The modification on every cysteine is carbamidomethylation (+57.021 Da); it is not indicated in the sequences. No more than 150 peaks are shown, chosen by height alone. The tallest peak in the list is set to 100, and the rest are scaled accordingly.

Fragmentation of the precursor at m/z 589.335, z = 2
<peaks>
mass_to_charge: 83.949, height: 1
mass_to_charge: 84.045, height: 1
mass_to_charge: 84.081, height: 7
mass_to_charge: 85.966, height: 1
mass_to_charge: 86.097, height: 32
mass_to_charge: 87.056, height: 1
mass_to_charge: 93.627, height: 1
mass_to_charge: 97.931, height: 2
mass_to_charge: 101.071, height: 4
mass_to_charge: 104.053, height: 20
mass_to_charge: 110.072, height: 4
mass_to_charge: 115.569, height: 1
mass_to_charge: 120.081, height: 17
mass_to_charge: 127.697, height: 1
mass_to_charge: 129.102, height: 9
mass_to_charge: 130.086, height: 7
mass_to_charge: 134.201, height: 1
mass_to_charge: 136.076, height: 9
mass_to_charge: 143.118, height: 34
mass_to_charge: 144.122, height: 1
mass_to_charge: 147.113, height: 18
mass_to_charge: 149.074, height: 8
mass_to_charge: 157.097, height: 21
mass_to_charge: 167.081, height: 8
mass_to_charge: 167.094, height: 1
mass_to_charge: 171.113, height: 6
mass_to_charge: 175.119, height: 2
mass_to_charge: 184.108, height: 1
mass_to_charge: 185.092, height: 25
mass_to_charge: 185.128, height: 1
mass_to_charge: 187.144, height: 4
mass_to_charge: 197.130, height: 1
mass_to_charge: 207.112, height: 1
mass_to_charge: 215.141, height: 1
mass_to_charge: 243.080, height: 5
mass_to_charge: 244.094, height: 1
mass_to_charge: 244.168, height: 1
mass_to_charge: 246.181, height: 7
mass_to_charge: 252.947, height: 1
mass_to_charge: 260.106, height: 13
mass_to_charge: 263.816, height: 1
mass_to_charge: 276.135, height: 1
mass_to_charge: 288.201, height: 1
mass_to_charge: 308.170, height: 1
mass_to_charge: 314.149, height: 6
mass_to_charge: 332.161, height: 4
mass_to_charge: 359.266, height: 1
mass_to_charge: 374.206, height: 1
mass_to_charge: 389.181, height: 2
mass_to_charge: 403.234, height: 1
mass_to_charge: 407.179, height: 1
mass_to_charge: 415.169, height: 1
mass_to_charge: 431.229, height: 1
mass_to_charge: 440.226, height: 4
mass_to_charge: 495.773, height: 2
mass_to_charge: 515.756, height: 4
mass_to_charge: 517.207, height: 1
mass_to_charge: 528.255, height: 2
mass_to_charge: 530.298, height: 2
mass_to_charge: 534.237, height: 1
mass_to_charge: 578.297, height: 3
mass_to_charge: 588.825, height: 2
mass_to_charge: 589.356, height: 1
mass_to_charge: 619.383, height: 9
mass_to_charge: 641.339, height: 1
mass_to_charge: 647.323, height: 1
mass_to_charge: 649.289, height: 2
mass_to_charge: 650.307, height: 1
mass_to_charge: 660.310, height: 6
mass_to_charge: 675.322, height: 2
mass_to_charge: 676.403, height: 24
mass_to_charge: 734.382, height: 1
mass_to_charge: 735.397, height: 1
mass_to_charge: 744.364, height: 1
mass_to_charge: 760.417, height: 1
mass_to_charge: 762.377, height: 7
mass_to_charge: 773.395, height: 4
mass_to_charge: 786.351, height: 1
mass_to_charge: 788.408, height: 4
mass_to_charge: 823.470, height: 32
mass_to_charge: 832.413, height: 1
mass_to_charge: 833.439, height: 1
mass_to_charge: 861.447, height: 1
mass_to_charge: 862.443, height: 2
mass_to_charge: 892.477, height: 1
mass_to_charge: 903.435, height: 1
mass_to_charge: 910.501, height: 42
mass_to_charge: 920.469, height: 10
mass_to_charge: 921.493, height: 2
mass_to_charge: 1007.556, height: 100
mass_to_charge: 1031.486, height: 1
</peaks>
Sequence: GLPSFGPYLVK (prob. 99%)
PTMs: none
Share of listed intensity explained: 72%
Bonds covered: 8 of 10
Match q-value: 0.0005
Organism: Nematostella vectensis
Neutral mass: 1176.655 Da
Order not fixed by the main ion series: G1-L2, P7-Y8
Interpreted peaks: 147.113 [y1], 246.181 [y2], 359.266 [y3], 619.383 [y5], 676.403 [y6], 823.470 [y7], 910.501 [y8], 1007.556 [y9], 171.113 [b2], 129.102 [y1-H2O], 130.086 [y1-NH3], 495.773 [y9-NH3^2], 143.118 [a2], 157.097 [int. PS-CO], 167.081 [int. PS-H2O], 185.092 [int. PS], 314.149 [int. PSF-H2O], 332.161 [int. PSF], 374.206 [int. PYL], 389.181 [int. PSFG], 431.229 [int. GPYL], 84.081 [immonium K-NH3], 86.097 [immonium L/I], 120.081 [immonium F], 136.076 [immonium Y], 144.122 [a2+i]

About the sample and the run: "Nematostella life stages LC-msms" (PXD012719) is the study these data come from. Biological source: Nematostella vectensis. The protease here was trypsin. The data come from Q Exactive. These are deconvoluted peaks, so an ion of higher charge, the precursor included, can appear at its 1+ m/z.